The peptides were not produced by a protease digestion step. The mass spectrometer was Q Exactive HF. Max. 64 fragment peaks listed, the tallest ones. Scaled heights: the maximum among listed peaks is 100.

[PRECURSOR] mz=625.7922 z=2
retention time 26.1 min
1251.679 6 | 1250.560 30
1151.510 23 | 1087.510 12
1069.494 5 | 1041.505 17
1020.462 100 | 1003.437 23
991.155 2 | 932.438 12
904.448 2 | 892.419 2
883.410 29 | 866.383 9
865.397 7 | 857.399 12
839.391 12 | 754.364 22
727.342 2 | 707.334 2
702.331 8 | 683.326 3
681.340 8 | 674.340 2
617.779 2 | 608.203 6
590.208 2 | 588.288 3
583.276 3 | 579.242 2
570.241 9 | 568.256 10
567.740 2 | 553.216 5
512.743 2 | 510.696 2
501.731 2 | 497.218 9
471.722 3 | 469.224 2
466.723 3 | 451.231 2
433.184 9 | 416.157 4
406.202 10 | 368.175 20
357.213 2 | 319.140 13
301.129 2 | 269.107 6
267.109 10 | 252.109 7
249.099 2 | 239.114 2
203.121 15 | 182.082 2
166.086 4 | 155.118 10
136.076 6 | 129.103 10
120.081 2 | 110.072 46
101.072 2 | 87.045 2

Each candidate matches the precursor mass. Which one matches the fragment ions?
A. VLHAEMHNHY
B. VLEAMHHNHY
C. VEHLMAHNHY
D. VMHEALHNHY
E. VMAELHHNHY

Best fit: D
Matched b and y ions by option: 9 for A, 9 for B, 9 for C, 16 for D and 10 for E.

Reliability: almost certain
Identified fragments: 182.08 -> y1, 319.14 -> y2, 433.18 -> y3, 570.24 -> y4, 683.33 -> y5, 754.36 -> y6, 883.41 -> y7, 1020.46 -> y8, 1151.51 -> y9, 368.18 -> b3, 497.22 -> b4, 568.26 -> b5, 681.34 -> b6, 932.44 -> b8, 466.72 -> b8^2, 1069.49 -> b9, 301.13 -> y2-H2O, 416.16 -> y3-NH3, 553.22 -> y4-NH3, 865.40 -> y7-H2O, 866.38 -> y7-NH3, 1003.44 -> y8-NH3, 501.73 -> y8-H2O^2, 567.74 -> y9-NH3^2, 203.12 -> a2, 469.22 -> a4, 904.45 -> a8, 1041.51 -> a9, 239.11 -> internal-HE-CO, 249.10 -> internal-HE-H2O, 252.11 -> internal-HN, 267.11 -> internal-HE, 269.11 -> internal-MH, 451.23 -> internal-HEAL, 110.07 -> imm H, 136.08 -> imm Y